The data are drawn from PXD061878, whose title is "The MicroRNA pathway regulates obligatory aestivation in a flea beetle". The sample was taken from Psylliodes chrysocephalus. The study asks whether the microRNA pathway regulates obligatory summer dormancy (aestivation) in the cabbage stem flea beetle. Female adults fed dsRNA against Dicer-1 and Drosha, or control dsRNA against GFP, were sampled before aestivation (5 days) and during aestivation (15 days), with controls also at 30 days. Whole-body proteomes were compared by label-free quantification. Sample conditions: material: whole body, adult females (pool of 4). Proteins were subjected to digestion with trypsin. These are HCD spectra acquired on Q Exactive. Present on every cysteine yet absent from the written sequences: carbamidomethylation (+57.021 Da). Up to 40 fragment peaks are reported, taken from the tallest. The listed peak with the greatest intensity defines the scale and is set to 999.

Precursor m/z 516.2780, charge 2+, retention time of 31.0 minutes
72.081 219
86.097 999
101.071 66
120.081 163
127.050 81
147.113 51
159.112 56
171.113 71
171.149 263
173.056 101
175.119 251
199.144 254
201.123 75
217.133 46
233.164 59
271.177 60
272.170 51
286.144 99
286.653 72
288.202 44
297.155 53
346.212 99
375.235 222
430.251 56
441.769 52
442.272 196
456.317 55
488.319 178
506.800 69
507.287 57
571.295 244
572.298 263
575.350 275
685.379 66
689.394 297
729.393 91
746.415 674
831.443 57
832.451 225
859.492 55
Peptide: GDLGNSLSLR
Match probability: 0.99
Modifications: none
Precursor error: +0.7 ppm
Intensity explained: 54%
Bond coverage: 8 of 9
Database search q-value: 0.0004
Protein match: RRM domain-containing protein (PSYICH_LOCUS10482, A0A9P0D3M1)
Protein's organism: Psylliodes chrysocephalus
Order not fixed by the main ion series: G1-D2
Annotation: 86.097 [Imm-L/I], 171.113 [internal LG], 173.056 [b2], 175.119 [y1], 201.123 [internal SL], 271.177 [y2-NH3], 288.202 [y2], 375.235 [y3], 430.251 [y8(2+)], 488.319 [y4], 575.350 [y5], 689.394 [y6], 729.393 [y7-NH3], 746.415 [y7], 859.492 [y8]